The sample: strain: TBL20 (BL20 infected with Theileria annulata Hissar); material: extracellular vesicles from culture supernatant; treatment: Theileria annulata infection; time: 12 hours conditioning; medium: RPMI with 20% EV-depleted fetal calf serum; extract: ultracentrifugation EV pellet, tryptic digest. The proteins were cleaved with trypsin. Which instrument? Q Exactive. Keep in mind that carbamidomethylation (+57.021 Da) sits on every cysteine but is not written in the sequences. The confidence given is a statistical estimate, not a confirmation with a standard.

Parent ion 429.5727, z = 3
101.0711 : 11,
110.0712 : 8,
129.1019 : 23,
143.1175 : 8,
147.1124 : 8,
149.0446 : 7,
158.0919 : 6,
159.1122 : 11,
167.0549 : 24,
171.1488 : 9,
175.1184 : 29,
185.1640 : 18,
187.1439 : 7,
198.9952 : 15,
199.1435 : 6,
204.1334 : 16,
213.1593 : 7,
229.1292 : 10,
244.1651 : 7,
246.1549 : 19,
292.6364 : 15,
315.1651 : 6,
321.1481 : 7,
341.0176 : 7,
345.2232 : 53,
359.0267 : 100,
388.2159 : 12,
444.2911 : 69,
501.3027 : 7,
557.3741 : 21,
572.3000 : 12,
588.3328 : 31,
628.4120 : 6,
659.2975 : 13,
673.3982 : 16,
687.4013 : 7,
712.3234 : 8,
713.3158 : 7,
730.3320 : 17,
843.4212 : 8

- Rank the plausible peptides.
  KDEQTGAIVVAR [very high, 99%]

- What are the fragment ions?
  imm(Q) (101.0711), y1-NH3 (158.0919), int VV-CO (171.1488), y1 (175.1184), int IV-CO (185.1640), int VV (199.1435), int IV (213.1593), y2-NH3 (229.1292), y2 (246.1549), b5-H2O++ (292.6364), b6-H2O++ (321.1481), y3 (345.2232), y4 (444.2911), y5 (557.3741), y6 (628.4120), b6 (659.2975), b7-H2O (712.3234), b7 (730.3320), b8 (843.4212)

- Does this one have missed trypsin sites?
  The enzyme failed to cut after K1, giving a count of 1.

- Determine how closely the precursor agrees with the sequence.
  Against the calculated m/z of 429.5736, the error is -2.1 ppm.

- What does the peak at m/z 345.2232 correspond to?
  That's y3 at m/z 345.2232, in other words the last 3 residues (VAR), charge 1+.

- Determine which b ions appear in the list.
  b6, b7 and b8.